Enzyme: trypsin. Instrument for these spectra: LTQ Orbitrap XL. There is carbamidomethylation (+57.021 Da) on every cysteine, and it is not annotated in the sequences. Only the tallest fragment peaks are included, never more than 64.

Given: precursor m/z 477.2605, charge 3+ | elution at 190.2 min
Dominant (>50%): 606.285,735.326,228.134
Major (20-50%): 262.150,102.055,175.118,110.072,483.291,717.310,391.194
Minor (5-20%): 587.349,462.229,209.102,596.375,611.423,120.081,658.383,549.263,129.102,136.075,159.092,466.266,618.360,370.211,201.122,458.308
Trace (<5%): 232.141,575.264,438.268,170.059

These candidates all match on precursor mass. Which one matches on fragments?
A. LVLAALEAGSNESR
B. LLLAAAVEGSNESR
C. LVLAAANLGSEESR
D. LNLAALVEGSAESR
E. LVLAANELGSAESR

The answer is D. Count of matched b and y ions: 3 for A, 3 for B, 3 for C, 10 for D and 6 for E.

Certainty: 0.99
Ion assignments: 102.055 (imm. E), 175.118 (y1), 228.134 (b2), 262.150 (y2), 391.194 (y3), 462.229 (y4), 466.266 (b5-17), 483.291 (b5), 549.263 (y5), 596.375 (b6), 606.285 (y6), 717.310 (y7-18), 735.326 (y7)